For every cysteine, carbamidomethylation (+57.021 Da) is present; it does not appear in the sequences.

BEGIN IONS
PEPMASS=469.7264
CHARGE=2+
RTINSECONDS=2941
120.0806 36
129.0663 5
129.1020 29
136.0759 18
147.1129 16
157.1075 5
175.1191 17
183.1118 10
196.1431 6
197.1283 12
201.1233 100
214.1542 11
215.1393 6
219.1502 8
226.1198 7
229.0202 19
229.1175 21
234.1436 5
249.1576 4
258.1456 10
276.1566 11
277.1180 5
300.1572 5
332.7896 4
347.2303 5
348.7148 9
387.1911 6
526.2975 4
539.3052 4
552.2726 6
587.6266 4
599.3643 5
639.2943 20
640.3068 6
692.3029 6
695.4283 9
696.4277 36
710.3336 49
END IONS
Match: DLASFEEK, probability 0.99
PTMs: none | Taxon: Homo sapiens
Peak assignments: 120.08: Imm-F, 129.10: y1-18, 147.11: y1, 201.12: a2, 229.12: b2, 258.15: y2-18, 276.16: y2, 277.12: int. FE, 300.16: b3, 387.19: b4, 552.27: y4, 639.29: y5, 710.33: y6

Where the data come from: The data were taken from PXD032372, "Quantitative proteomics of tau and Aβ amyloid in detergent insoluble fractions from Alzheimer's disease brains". organism=Homo sapiens. The proteins had been digested by trypsin. Setup: Orbitrap Eclipse, HCD.